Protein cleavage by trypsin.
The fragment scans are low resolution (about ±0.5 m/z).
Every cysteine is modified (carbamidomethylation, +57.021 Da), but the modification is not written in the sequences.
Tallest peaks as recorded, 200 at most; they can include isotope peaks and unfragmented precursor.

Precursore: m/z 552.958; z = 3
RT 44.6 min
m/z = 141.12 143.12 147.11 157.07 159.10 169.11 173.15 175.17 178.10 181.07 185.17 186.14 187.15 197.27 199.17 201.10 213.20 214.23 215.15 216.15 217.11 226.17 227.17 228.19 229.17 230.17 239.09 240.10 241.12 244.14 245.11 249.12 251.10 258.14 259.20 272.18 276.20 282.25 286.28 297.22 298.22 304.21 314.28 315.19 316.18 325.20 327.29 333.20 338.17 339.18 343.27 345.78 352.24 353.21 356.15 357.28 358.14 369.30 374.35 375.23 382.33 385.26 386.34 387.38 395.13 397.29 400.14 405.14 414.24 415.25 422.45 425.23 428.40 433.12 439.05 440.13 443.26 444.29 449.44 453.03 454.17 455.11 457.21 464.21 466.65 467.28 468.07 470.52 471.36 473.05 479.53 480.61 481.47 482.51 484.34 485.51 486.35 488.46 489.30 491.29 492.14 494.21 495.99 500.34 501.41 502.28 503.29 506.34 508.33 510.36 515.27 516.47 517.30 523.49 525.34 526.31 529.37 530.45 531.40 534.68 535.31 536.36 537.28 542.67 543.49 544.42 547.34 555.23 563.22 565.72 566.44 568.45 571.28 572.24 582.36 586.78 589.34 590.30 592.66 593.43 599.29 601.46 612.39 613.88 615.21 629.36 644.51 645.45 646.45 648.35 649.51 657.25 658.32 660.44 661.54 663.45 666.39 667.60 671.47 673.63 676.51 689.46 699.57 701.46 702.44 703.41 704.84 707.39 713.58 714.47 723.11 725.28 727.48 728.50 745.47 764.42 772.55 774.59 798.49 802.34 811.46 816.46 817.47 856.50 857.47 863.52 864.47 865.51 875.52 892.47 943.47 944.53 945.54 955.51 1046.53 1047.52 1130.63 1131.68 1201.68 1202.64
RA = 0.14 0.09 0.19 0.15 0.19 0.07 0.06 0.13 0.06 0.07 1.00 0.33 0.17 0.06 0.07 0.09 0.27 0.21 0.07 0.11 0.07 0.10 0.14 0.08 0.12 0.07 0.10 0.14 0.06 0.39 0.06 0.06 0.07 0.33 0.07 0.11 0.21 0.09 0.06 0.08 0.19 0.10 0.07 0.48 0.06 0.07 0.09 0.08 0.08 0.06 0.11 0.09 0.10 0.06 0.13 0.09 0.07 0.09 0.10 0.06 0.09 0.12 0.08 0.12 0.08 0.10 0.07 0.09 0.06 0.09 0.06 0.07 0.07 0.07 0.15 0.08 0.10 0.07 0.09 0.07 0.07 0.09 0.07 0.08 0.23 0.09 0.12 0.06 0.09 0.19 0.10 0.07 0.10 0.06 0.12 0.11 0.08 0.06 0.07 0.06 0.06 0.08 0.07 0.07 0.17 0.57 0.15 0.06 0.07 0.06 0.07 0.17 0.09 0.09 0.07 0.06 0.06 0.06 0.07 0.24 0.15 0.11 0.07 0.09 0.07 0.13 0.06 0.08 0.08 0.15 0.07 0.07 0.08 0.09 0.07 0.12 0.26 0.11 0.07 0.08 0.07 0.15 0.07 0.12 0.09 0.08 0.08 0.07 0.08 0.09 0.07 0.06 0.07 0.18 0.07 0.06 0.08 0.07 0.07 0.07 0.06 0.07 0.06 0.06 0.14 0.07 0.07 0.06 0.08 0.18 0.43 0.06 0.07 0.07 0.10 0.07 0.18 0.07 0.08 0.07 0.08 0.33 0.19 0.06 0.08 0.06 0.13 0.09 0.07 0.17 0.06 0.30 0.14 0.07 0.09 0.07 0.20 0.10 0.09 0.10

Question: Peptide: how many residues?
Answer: Length: 14 residues.

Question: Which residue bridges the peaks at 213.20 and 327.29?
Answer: Gap: 114.09 | Match: asparagine (N) | Residue mass: 114.04

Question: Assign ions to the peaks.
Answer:
- y1+ +K, 147.11
- y2+ +E, 276.20
- y3+ +E, 405.14
- y4+ +P, 502.28
- y5+ +S, 589.34
- y6+ +L, 702.44
- y7+ +N, 816.46
- y8+ +K, 944.53
- y8++, 473.05
- y9+ +W, 1130.63
- y10+ +A, 1201.68
- y10++, 601.46
- y12++ +NE, 723.11
- y13++ +V, 772.55
- b2+ +LV, 213.20
- b3+ +N, 327.29
- b8+, 955.51
- y2-H2O+, 258.14
- y5-H2O+, 571.28
- a2+, 185.17
- immonium W, 159.10
- y4+ isotope, 503.29
- y5+ isotope, 590.30
- y6+ isotope, 703.41
- y7+ isotope, 817.47
- y8+ isotope, 945.54
- y9+ isotope, 1131.68

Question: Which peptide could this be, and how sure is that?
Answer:
1. LVNEAWKNLSPEEK (99%)

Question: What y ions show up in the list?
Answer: y1, y2, y3, y4, y5, y6, y7, y8, y9, y10, y12 and y13.

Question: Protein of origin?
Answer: Transcription factor A, mitochondrial (Tfam, P40630), residues 183 to 196.

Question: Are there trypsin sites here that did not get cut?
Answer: 1 (after K7).